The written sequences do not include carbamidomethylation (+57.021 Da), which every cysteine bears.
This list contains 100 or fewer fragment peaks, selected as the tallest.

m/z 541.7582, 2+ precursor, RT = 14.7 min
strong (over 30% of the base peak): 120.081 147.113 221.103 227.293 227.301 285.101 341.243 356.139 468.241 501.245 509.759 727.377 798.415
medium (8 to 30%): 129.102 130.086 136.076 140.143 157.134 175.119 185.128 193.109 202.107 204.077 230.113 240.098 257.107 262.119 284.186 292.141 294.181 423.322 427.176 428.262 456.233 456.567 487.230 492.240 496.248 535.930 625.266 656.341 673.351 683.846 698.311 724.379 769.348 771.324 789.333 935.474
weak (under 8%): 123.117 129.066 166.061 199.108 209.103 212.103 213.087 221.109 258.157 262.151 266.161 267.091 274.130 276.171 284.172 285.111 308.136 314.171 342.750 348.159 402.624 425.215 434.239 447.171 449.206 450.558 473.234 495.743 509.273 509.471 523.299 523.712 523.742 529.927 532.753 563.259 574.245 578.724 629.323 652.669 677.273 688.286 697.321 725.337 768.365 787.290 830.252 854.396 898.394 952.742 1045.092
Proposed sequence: M[Oxidation]HAAFGGTFK (confidence 99%)
Chemical formula: C49H71N13O13S; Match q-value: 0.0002; Neutral mass: 1081.502 Da; Residues whose order the peaks leave open: none
Labelled peaks: Imm-F 120.081 | y1-H2O 129.102 | y1-NH3 130.086 | y1 147.113 | b2-CH4SO 221.103 | a2 257.107 | int(FGG) 262.119 | b2-H2O 267.091 | y2-H2O 276.171 | b2 285.101 | b3-CH4SO 292.141 | y2 294.181 | b3 356.139 | b4 427.176 | y4-H2O 434.239 | y9²⁺ 468.241 | y5-NH3 492.240 | y5 509.273 | precursor-CH4SO²⁺ 509.759 | precursor-H2O²⁺ 532.753 | b5 574.245 | y6 656.341 | b7 688.286 | b8-CH4SO 725.337 | y7 727.377 | b8-H2O 771.324 | b8 789.333 | y8 798.415 | y9 935.474

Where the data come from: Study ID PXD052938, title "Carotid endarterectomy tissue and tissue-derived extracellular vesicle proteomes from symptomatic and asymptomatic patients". Organism of origin: Homo sapiens. The protease here was trypsin. MS/MS on Orbitrap Exploris 480, fragmentation by HCD.